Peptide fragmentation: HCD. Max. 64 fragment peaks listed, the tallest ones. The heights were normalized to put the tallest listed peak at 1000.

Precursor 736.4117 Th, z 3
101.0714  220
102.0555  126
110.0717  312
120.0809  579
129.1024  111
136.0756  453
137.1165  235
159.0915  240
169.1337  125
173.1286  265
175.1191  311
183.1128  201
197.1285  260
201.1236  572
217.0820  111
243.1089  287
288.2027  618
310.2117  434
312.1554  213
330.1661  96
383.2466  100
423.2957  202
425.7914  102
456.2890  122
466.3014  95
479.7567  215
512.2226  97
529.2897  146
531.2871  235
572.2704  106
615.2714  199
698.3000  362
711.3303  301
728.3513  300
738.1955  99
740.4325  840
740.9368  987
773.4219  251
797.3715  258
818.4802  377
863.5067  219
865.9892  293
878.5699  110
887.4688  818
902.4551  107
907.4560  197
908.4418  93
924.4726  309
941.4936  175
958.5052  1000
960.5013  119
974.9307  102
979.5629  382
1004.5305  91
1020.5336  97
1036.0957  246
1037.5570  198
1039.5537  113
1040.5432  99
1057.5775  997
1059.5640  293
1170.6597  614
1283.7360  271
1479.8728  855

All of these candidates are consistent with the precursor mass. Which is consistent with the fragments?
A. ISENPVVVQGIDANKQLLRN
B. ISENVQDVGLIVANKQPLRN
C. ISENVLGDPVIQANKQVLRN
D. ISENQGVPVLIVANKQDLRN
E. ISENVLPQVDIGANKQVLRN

Best fit: D

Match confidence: confident, 99%
Annotated peaks: 773.4219 y6; 887.4688 y7; 958.5052 y8; 479.7567 y8 2+; 1057.5775 y9; 529.2897 y9 2+; 1170.6597 y10; 1283.7360 y11; 1479.8728 y13; 740.4325 y13 2+; 818.4802 y15 2+; 201.1236 b2; 330.1661 b3; 572.2704 b5; 728.3513 b7; 924.4726 b9; 1037.5570 b10; 941.4936 y8-NH3; 1039.5537 y9-H2O; 1040.5432 y9-NH3; 183.1128 b2-H2O; 312.1554 b3-H2O; 711.3303 b7-NH3; 907.4560 b9-NH3; 1020.5336 b10-NH3; 173.1286 a2; 169.1337 internal VP-CO; 197.1285 internal VP; 217.0820 internal SE; 243.1089 internal NQ; 310.2117 internal PVL; 423.2957 internal PVLI; 101.0714 immonium Q; 102.0555 immonium E; 740.9368 y13 2+ isotope